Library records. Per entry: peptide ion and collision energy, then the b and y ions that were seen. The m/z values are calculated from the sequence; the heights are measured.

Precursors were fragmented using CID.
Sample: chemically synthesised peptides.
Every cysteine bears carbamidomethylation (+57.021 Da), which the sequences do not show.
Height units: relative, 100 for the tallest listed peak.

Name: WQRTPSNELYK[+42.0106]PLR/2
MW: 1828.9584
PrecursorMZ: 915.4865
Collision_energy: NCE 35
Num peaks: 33
315.145 4 b2
385.256 23 y3
435.714 2 b7 2+
471.246 20 b3
500.236 1 b8 2+
537.801 12 y8 2+
555.361 16 y4
556.778 8 b9 2+
572.294 10 b4
581.317 2 y9 2+
629.843 2 y10 2+
638.309 2 b10 2+
669.347 1 b5
680.367 1 y11 2+
718.425 16 y5
723.362 5 b11 2+
756.379 3 b6
758.418 23 y12 2+
771.889 3 b12 2+
822.447 5 y13 2+
828.431 2 b13 2+
831.509 53 y6
870.422 9 b7
960.551 8 y7
999.464 37 b8
1074.594 5 y8
1112.548 8 b9
1161.626 8 y9
1258.679 100 y10
1275.612 14 b10
1359.727 42 y11
1445.717 43 b11
1655.854 12 b13

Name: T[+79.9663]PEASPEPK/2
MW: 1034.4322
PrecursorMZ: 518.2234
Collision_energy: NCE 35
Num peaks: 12
244.166 6 y2
279.074 2 b2
408.117 2 b3
427.716 4 y8 2+
470.261 100 y4
479.154 7 b4
557.293 4 y5
566.186 1 b5
628.330 3 y6
757.373 4 y7
792.281 3 b7
854.425 2 y8

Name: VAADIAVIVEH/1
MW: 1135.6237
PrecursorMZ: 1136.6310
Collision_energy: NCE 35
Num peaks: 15
357.177 6 b4
384.188 9 y3
470.261 14 b5
497.272 40 y4
541.298 44 b6
596.340 14 y5
640.366 78 b7
667.377 12 y6
753.451 100 b8
780.461 30 y7
852.519 54 b9
895.488 8 y8
966.525 5 y9
981.562 44 b10
1037.563 3 y10

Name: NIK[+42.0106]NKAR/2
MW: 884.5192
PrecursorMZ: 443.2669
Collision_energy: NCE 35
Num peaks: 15
175.119 10 y1
228.134 10 b2
246.156 13 y2
320.692 2 b5 2+
329.703 47 y5 2+
356.211 2 b6 2+
374.251 10 y3
386.245 36 y6 2+
398.240 19 b3
488.294 36 y4
512.283 2 b4
640.378 2 b5
658.399 100 y5
711.415 7 b6
771.484 1 y6

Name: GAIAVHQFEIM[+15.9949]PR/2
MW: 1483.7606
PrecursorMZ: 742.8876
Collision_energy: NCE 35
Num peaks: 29
242.150 6 b3
272.172 12 y2
313.187 20 b4
339.190 1 b7 2+
412.255 17 b5
412.724 5 b8 2+
419.207 16 y3
468.734 2 y7 2+
477.246 2 b9 2+
532.291 30 y4
537.263 56 y8 2+
549.314 39 b6
586.798 16 y9 2+
622.316 42 y10 2+
655.832 8 b12 2+
661.334 27 y5
677.373 61 b7
678.858 31 y11 2+
714.377 24 y12 2+
808.402 66 y6
824.441 12 b8
936.461 70 y7
953.484 20 b9
1066.568 22 b10
1073.520 100 y8
1172.588 15 y9
1213.603 24 b11
1243.625 9 y10
1310.656 1 b12

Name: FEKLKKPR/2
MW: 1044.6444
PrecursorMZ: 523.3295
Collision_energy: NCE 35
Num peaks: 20
175.119 16 y1
259.652 1 b4 2+
272.172 18 y2
277.118 7 b2
321.227 1 y5 2+
323.700 2 b5 2+
385.274 100 y6 2+
387.747 3 b6 2+
400.267 44 y3
405.213 10 b3
436.274 2 b7 2+
449.795 14 y7 2+
518.297 22 b4
528.362 27 y4
641.446 54 y5
646.392 10 b5
769.541 23 y6
774.487 8 b6
871.540 13 b7
898.583 1 y7

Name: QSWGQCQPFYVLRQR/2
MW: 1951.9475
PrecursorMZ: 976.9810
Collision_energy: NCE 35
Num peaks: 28
303.178 9 y2
402.177 4 b3
459.199 16 b4
491.285 4 y7 2+
539.811 13 y8 2+
572.363 13 y4
587.257 11 b5
603.841 11 y9 2+
671.431 13 y5
683.856 24 y10 2+
747.288 16 b6
776.396 38 y12 2+
825.896 7 b13 2+
834.494 11 y6
869.436 100 y13 2+
875.346 18 b7
889.925 44 b14 2+
912.952 73 y14 2+
1078.616 42 y8
1119.468 7 b9
1206.674 11 y9
1282.531 7 b10
1366.705 9 y10
1381.599 4 b11
1494.683 9 b12
1551.785 4 y12
1650.785 11 b13
1778.843 31 b14

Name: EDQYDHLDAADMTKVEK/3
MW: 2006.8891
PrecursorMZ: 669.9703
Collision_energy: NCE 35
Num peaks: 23
368.207 25 y6 2+
375.224 6 y3
425.721 25 y7 2+
451.188 19 b7 2+
461.239 12 y8 2+
496.758 100 y9 2+
503.319 12 y4
536.199 12 b4
554.271 12 y10 2+
604.366 25 y5
610.813 12 y11 2+
651.226 12 b5
679.343 31 y12 2+
735.407 31 y6
736.856 38 y13 2+
817.344 6 b14 2+
818.388 94 y14 2+
850.434 44 y7
882.417 38 y15 2+
921.471 6 y8
931.399 44 b16 2+
939.931 19 y16 2+
1016.396 12 b8

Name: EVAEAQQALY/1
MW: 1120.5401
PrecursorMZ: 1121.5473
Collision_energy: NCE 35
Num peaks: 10
494.261 2 y4
500.235 2 b5
622.320 3 y5
628.294 6 b6
693.357 2 y6
756.352 11 b7
822.399 3 y7
827.389 33 b8
893.436 4 y8
940.473 100 b9

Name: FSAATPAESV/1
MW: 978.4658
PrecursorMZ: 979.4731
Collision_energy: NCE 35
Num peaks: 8
478.230 2 b5
502.251 100 y5
603.298 19 y6
646.320 6 b7
674.336 6 y7
745.373 5 y8
775.362 22 b8
862.394 15 b9

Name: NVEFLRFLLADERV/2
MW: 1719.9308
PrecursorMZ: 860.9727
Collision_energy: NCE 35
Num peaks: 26
274.187 4 y2
343.161 7 b3
403.230 14 y3
408.235 2 y7 2+
481.769 2 y8 2+
490.230 7 b4
518.257 3 y4
559.819 100 y9 2+
589.294 2 y5
603.314 7 b5
616.362 5 y10 2+
659.861 1 b11 2+
689.896 49 y11 2+
702.378 3 y6
724.383 2 b12 2+
754.417 6 y12 2+
759.415 1 b6
802.433 2 b13 2+
803.951 7 y13 2+
815.462 3 y7
962.531 2 y8
1118.632 8 y9
1231.716 3 y10
1318.715 1 b11
1378.784 1 y11
1447.758 6 b12